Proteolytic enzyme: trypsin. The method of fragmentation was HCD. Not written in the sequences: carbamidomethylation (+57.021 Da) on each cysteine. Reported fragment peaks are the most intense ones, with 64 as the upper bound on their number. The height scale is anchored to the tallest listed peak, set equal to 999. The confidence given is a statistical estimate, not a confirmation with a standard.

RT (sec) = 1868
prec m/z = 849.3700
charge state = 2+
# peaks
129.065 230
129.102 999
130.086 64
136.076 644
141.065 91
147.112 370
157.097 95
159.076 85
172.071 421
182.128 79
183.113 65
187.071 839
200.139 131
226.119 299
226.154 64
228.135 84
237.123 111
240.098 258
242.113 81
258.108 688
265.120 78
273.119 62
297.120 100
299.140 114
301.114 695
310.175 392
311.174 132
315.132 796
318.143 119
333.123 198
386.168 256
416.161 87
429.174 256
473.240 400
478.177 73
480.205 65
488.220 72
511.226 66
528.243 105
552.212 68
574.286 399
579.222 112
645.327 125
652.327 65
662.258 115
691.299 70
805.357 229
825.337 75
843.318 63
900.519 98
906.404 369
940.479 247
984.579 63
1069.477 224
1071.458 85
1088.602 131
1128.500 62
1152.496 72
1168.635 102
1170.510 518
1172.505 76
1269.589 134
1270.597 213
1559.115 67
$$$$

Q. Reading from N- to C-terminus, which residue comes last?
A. Lysine (K)

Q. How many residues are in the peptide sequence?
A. Number of residues: 14.

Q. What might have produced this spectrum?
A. (carb)-AGEQVTYTCATYYK
Certainty: good

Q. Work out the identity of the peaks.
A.
m/z 147.112: y1
m/z 310.175: y2
m/z 473.240: y3
m/z 574.286: y4
m/z 645.327: y5
m/z 805.357: y6
m/z 906.404: y7
m/z 1069.477: y8
m/z 1170.510: y9
m/z 1269.589: y10
m/z 172.071: b2
m/z 301.114: b3
m/z 429.174: b4
m/z 528.243: b5
m/z 129.102: y1-18
m/z 130.086: y1-17
m/z 1152.496: y9-18
m/z 273.119: a3
m/z 159.076: int(GE-28)
m/z 187.071: int(GE)
m/z 200.139: int(QV-28)
m/z 228.135: int(QV)
m/z 237.123: int(TY-28)
m/z 240.098: int(EQ-18)
m/z 258.108: int(EQ)
m/z 265.120: int(TY)
m/z 297.120: int(GEQ-18)
m/z 315.132: int(GEQ)
m/z 333.123: int(TCA)
m/z 136.076: imm Y

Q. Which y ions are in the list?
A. y1, y2, y3, y4, y5, y6, y7, y8, y9 and y10.

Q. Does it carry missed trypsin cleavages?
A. Zero missed sites.